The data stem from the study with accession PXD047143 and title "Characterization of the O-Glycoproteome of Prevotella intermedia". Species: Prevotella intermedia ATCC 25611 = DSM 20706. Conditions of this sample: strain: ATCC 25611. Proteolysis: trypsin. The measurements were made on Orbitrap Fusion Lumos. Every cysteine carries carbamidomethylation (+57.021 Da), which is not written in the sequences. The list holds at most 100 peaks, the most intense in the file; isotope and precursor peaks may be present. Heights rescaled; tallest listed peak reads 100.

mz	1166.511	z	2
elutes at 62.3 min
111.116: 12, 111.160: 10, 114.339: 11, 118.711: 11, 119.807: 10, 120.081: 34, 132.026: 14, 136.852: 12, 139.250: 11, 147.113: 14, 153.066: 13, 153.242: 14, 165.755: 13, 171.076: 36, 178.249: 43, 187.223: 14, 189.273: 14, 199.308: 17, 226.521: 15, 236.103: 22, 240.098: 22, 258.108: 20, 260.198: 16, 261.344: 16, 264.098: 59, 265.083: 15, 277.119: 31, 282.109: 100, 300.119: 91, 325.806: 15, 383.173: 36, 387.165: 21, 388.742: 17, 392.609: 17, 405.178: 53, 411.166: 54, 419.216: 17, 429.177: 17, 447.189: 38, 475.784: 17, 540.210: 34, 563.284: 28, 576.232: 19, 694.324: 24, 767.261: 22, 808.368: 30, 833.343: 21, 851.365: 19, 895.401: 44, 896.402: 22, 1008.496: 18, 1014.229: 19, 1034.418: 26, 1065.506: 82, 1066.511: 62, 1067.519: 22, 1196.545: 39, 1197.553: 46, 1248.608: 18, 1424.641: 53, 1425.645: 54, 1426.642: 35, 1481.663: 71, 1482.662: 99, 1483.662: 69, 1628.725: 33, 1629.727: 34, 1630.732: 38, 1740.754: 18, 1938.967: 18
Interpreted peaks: 147.113 -> y1 | 260.198 -> y2 | 563.284 -> y5 | 694.324 -> y6 | 808.368 -> y7 | 895.401 -> y8 | 1008.496 -> y9 | 1065.506 -> y10 | 1196.545 -> y11 | 1424.641 -> y13 | 1481.663 -> y14 | 1628.725 -> y15 | 300.119 -> b2 | 447.189 -> b3 | 576.232 -> b4 | 851.365 -> b6 | 282.109 -> b2-H2O | 429.177 -> b3-H2O | 833.343 -> b6-H2O | 240.098 -> int EQ-H2O | 258.108 -> int EQ | 277.119 -> int FE | 387.165 -> int QFE-H2O | 405.178 -> int QFE | 120.081 -> imm(F) | 896.402 -> y8 isotope | 1066.511 -> y10 isotope | 1067.519 -> y10 2nd isotope | 1197.553 -> y11 isotope | 1425.645 -> y13 isotope | 1426.642 -> y13 2nd isotope | 1482.662 -> y14 isotope | 1483.662 -> y14 2nd isotope | 1629.727 -> y15 isotope | 1630.732 -> y15 2nd isotope
Likeliest peptide: [Acetyl]-EQFEQFGPMMGLSNMGDMIK, 80%
Neutral mass: 2331.007 Da